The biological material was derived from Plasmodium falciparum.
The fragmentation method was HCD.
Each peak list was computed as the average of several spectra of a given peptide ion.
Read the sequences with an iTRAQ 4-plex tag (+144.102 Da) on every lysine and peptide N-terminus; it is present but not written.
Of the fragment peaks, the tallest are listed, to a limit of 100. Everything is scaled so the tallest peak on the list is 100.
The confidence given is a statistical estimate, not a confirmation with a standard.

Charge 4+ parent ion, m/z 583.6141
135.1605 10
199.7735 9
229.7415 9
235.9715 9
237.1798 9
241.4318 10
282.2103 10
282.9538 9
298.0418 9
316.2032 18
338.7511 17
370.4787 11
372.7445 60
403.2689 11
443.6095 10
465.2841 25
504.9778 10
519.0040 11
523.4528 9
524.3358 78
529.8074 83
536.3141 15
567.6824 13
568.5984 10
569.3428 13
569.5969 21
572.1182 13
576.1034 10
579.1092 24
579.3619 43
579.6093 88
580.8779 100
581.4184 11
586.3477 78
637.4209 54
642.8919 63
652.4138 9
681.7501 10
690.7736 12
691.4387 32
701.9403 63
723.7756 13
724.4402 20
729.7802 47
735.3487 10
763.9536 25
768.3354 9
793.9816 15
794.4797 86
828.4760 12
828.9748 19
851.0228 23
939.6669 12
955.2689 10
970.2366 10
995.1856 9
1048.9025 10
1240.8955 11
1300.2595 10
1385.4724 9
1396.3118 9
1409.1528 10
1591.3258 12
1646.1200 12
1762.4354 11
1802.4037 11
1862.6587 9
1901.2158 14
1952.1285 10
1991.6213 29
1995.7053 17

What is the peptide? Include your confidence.
1. DKVIGQEIIIEEIKK 99%

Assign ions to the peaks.
y2²⁺ (282.2103) | b3²⁺ (316.2032) | y3²⁺ (338.7511) | b4²⁺ (372.7445) | y4²⁺ (403.2689) | b6²⁺ (465.2841) | y6²⁺ (524.3358) | b7²⁺ (529.8074) | y12³⁺ (567.6824) | precursor-H2O⁴⁺ (579.1092) | precursor-NH3⁴⁺ (579.3619) | precursor-NH3⁴⁺ M+1 (579.6093) | y7²⁺ (580.8779) | b8²⁺ (586.3477) | y8²⁺ (637.4209) | b9²⁺ (642.8919) | y14³⁺ (691.4387) | y9²⁺ (701.9403) | b11²⁺ (763.9536) | y11²⁺ (794.4797) | b12²⁺ (828.4760) | b12²⁺ M+1 (828.9748) | y12²⁺ (851.0228)

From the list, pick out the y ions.
y2, y3, y4, y6, y7, y8, y9, y11, y12 and y14.

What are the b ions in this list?
b3, b4, b6, b7, b8, b9, b11 and b12.

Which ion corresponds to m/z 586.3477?
m/z 586.3477 is due to b8²⁺, that is, the first 8 residues (DKVIGQEI), charge 2+.